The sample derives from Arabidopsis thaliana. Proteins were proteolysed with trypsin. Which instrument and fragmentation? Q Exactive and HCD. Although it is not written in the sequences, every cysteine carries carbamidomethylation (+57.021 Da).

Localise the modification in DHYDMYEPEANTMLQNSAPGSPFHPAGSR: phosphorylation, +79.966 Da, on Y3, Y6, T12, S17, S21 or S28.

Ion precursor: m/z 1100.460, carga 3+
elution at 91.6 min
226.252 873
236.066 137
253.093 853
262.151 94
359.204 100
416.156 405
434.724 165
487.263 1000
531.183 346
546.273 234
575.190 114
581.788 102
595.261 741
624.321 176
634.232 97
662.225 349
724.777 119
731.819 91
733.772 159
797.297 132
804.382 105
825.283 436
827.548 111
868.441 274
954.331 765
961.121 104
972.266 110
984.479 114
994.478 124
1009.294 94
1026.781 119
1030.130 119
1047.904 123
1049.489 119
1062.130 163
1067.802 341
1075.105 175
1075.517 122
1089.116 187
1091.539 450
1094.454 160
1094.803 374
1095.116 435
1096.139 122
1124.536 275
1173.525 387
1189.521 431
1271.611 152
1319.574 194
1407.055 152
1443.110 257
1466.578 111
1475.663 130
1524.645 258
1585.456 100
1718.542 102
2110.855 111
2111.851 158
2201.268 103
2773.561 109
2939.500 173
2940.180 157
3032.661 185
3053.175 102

A modification at S21 accounts for y11 2+ at 595.261, y11 at 1189.521 and b18 at 2110.855, whereas one at S17 does not. Modification at S21 explains y5 at 487.263, y6 at 624.321 and y8 at 868.441; modification at S28 does not. Ion(s) y11 2+ at 595.261, b12 2+ at 733.772 and y11 at 1189.521: match for S21, no match for T12. It is on S21, making the peptide DHYDMYEPEANTMLQNSAPGS[+79.9663]PFHPAGSR.

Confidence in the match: confident
Marked peaks:
y2 262.15
y5 487.26
y6 624.32
y8 868.44
y8 2+ 434.72
y11 1189.52
y11 2+ 595.26
y22 2+ 1173.53
y24 2+ 1319.57
b2 253.09
b3 416.16
b4 531.18
b5 662.23
b6 825.28
b7 954.33
b12 2+ 733.77
b18 2110.86
b24 2+ 1407.06
y10-H3PO4 994.48
y11-H3PO4 1091.54
y11-H3PO4 2+ 546.27
y12-H3PO4 2+ 581.79
y22-H3PO4 2+ 1124.54
b12-H2O 2+ 724.78
a5 634.23
a6 797.30
p-H3PO4 3+ 1067.80
p-H2O 3+ 1094.45
b18 isotope 2111.85